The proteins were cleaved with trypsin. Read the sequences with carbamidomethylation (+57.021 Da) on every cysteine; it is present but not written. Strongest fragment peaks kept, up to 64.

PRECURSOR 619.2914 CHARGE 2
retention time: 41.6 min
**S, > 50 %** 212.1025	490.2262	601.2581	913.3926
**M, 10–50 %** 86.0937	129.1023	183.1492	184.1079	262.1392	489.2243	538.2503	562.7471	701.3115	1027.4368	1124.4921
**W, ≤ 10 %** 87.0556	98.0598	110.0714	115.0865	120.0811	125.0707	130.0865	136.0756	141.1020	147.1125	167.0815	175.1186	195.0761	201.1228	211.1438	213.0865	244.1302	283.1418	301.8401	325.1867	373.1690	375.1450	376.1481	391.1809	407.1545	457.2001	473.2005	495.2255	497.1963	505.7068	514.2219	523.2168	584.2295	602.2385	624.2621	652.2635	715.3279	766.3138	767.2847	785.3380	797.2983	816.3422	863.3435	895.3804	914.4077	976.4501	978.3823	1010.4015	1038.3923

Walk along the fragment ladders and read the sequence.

The precursor is at m/z 619.2914, its charge is 2+, and its neutral mass is 1236.568 Da.

In the y series, reading runs from the C-terminus and begins at water plus a proton (19.018):
y1 147.1125: +128.0947 = K
y2 262.1392: +115.0267 = D
y3 391.1809: +129.0417 = E
y4 538.2503: +147.0694 = F
y5 701.3115: +163.0612 = Y
y6 816.3422: +115.0307 = D
y7 913.3926: +97.0504 = P
y8 1027.4368: +114.0442 = N
y9 1124.4921: +97.0553 = P
Last y -> MH+ (whole peptide): 113.08 = L/I

Stepping through the b ions from the N-terminus, beginning from a proton (1.007):
b2 211.1438: +210.1365 = possibly L/I + P (order not shown)
b3 325.1867: +114.0429 = N

The peptide comes out as IPNPDYFEDK, calculated mass 1236.566 Da. The steps do not tell L from I, so the letters chosen there are not shown by the ladders.

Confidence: 99%
Peak annotations:
147.1125,y1+
262.1392,y2+
391.1809,y3+
538.2503,y4+
701.3115,y5+
816.3422,y6+
913.3926,y7+
457.2001,y7++
1027.4368,y8+
514.2219,y8++
1124.4921,y9+
562.7471,y9++
211.1438,b2+
325.1867,b3+
129.1023,y1-H2O+
130.0865,y1-NH3+
244.1302,y2-H2O+
373.1690,y3-H2O+
895.3804,y7-H2O+
1010.4015,y8-NH3+
505.7068,y8-NH3++
183.1492,a2+
184.1079,PN-CO internal
212.1025,PN internal
213.0865,PD internal
376.1481,PDY internal
523.2168,PDYF internal
652.2635,PDYFE internal
767.2847,PDYFED internal
87.0556,immonium N
120.0811,immonium F
136.0756,immonium Y